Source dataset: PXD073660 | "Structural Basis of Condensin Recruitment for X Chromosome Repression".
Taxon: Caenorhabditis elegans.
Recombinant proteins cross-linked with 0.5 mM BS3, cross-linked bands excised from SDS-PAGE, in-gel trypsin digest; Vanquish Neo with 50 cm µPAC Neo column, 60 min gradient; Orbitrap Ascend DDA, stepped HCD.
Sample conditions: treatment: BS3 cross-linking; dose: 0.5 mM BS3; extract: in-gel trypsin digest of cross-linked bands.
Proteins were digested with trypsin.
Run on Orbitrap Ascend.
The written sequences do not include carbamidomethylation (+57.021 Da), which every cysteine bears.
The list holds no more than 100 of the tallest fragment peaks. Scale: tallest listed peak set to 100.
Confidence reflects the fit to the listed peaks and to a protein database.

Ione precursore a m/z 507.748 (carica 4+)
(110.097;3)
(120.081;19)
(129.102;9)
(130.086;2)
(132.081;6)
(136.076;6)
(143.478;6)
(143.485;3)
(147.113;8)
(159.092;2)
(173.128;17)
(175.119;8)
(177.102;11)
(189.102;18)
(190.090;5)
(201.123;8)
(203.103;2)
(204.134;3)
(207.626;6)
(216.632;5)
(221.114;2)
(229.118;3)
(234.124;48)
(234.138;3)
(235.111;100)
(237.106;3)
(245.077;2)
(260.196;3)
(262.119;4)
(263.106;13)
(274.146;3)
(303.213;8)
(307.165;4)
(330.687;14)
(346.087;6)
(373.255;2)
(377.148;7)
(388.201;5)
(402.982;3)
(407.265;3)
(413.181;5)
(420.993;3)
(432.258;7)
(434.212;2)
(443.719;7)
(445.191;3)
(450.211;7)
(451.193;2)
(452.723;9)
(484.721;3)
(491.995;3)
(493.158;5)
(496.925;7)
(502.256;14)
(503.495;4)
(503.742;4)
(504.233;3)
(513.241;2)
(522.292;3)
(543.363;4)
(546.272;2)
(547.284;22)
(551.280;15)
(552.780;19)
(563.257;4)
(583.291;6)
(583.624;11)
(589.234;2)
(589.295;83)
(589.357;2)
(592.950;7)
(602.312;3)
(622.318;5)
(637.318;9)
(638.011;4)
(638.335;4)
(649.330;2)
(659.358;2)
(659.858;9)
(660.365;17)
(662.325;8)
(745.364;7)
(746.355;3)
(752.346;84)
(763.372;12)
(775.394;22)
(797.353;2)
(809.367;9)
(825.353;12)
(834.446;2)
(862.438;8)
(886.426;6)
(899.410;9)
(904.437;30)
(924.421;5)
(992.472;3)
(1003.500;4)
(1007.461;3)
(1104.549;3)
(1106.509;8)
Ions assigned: y1 = 175.119, y2 = 303.213, y3 = 432.258, y3 2+ = 216.632, y4 = 547.284, y4 2+ = 274.146, y5 = 660.365, y5 2+ = 330.687, y6 = 775.394, y6 2+ = 388.201, y7 = 904.437, y7 2+ = 452.723, y8 = 1003.500, y8 2+ = 502.256, y9 = 1104.549, y9 2+ = 552.780, y10 2+ = 602.312, y12 3+ = 496.925, y13 3+ = 551.280, y14 3+ = 589.295, y15 3+ = 622.318, b2 = 263.106, b3 = 377.148, b6 = 825.353, b6 2+ = 413.181, b7 = 924.421, b8 2+ = 513.241, y3-H2O 2+ = 207.626, y7-H2O = 886.426, y7-H2O 2+ = 443.719, b8-H2O = 1007.461, b8-H2O 2+ = 504.233, a2 = 235.111, p-NH3 4+ = 503.495, internal-VT-CO = 173.128, internal-VT = 201.123, internal-EV = 229.118, internal-ED = 245.077, internal-NYR = 434.212, internal-TVED = 445.191, internal-NYRE = 563.257, Imm-Y = 136.076, p-NH3 4+ M+1 = 503.742
Candidate: M[Dioxidation]VNYREVTVEDLDEKR - 90%
Monoisotopic mass: 2026.9630 Da
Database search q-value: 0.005
Protein: Chromosome condensation protein dpy-27 (dpy-27, P48996)
Position in protein: 857-872
Protein's organism: Caenorhabditis elegans
Observed mass: 2026.963 Da
Stretches of unproven order: R5-E6